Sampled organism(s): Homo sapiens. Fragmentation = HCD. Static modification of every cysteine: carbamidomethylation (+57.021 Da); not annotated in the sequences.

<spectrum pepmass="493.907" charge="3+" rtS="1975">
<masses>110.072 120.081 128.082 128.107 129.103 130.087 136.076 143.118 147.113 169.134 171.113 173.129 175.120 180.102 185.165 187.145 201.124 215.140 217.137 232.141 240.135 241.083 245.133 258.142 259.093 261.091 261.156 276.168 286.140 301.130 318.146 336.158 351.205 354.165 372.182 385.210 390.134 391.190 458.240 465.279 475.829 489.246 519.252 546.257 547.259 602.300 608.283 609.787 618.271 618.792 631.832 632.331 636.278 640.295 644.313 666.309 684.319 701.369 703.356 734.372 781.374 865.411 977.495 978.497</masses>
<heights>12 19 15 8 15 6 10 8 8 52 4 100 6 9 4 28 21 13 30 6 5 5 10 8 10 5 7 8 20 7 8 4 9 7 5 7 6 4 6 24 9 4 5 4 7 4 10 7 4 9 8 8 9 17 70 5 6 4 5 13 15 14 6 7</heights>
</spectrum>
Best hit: SITSFYHPSNNGR, very high
Source protein: Proteasome activator complex subunit 4 (PSME4, Q14997)
Residues: 336-348
Protein's organism: Homo sapiens
Precursor neutral mass: 1478.699 Da
Fragment ions:
175.120: y1
232.141: y2
547.259: y5
644.313: y6
781.374: y7
391.190: y7(2+)
546.257: y9(2+)
640.295: y11(2+)
201.124: b2
173.129: a2
318.146: TSF-18 internal
336.158: TSF internal
110.072: immonium H
120.081: immonium F
136.076: immonium Y